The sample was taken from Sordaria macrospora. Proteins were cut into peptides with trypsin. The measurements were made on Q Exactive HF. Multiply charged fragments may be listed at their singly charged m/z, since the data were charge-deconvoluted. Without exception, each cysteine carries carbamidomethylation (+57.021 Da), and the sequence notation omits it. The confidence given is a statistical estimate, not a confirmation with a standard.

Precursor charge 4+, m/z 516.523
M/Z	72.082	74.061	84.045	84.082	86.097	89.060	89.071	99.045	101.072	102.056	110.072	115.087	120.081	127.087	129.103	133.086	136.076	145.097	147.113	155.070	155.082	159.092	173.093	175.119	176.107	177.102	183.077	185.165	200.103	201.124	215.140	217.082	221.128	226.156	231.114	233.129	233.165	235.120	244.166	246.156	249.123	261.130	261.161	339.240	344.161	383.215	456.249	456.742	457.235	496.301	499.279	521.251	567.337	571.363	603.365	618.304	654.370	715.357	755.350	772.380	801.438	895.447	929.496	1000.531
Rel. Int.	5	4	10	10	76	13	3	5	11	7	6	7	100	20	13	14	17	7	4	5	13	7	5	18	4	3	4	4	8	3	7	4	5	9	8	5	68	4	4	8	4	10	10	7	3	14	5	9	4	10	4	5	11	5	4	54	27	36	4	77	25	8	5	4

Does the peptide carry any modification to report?
No, there is none to report.

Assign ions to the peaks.
175.119 y_1
246.156 y_2
383.215 y_3
496.301 y_4
567.337 y_5
654.370 y_6
801.438 y_7
929.496 y_8
1000.531 y_9
226.156 b_2
339.240 b_3
456.249 y_8-H2O^2+
456.742 y_8-NH3^2+
145.097 internal TA-CO
155.082 internal TA-H2O
173.093 internal TA
200.103 internal AQ
217.082 internal SE
221.128 internal FT-CO
231.114 internal FT-H2O
249.123 internal FT
74.061 Imm-T
84.045 Imm-E-H2O
84.082 Imm-K-NH3
86.097 Imm-L/I
101.072 Imm-Q
102.056 Imm-E
110.072 Imm-H
120.081 Imm-F
136.076 Imm-Y

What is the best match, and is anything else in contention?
{"PKLPYSEFTAQFSALHAR": "99%"}